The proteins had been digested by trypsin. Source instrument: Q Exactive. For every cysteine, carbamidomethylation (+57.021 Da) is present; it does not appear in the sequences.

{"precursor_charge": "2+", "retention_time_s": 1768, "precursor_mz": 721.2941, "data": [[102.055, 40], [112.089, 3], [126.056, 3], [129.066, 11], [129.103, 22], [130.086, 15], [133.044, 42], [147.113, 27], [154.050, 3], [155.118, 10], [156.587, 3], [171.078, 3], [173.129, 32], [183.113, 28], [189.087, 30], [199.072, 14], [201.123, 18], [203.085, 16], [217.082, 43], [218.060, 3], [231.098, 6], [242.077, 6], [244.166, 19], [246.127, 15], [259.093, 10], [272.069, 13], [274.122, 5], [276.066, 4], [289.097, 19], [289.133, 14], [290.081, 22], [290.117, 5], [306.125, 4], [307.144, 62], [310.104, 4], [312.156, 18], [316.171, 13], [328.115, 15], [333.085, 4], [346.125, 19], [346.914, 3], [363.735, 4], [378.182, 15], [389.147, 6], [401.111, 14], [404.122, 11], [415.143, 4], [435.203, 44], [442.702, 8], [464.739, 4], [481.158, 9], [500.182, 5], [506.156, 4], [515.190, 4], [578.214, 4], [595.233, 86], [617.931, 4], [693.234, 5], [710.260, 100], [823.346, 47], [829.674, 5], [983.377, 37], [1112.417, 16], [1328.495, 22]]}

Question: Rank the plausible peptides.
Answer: ISEECIN[Deamidated]CGACK
Confidence in the match: 99%

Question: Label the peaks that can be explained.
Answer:
| m/z | ion |
|---|---|
| 147.113 | y1 |
| 307.144 | y2 |
| 378.182 | y3 |
| 435.203 | y4 |
| 595.233 | y5 |
| 710.260 | y6 |
| 823.346 | y7 |
| 983.377 | y8 |
| 1112.417 | y9 |
| 1328.495 | y11 |
| 201.123 | b2 |
| 129.103 | y1-H2O |
| 130.086 | y1-NH3 |
| 289.133 | y2-H2O |
| 290.117 | y2-NH3 |
| 693.234 | y6-NH3 |
| 183.113 | b2-H2O |
| 312.156 | b3-H2O |
| 173.129 | a2 |
| 129.066 | internal GA |
| 189.087 | internal SE-CO |
| 199.072 | internal SE-H2O |
| 217.082 | internal SE |
| 218.060 | internal CG |
| 231.098 | internal EE-CO |
| 246.127 | internal CI-CO |
| 259.093 | internal EE |
| 272.069 | internal EC-H2O |
| 274.122 | internal CI |
| 276.066 | internal N[Deamidated]C |
| 289.097 | internal CGA |
| 290.081 | internal EC |
| 328.115 | internal SEE-H2O |
| 333.085 | internal N[Deamidated]CG |
| 346.125 | internal SEE |
| 389.147 | internal CIN[Deamidated] |
| 404.122 | internal N[Deamidated]CGA |
| 506.156 | internal SEEC |
| 102.055 | immonium E |
| 133.044 | immonium C(cam) |

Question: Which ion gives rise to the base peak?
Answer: m/z 710.260 is labelled y6, which refers to the last 6 residues (NCGACK), charge 1+.

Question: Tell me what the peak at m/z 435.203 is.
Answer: It is y4 at m/z 435.203: the last 4 residues (GACK), charge 1+.

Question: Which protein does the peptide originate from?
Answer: 4Fe-4S dicluster domain-containing protein (FUT82_07615, A0A0B7GVS3, Treponema phagedenis), residues 5 to 16.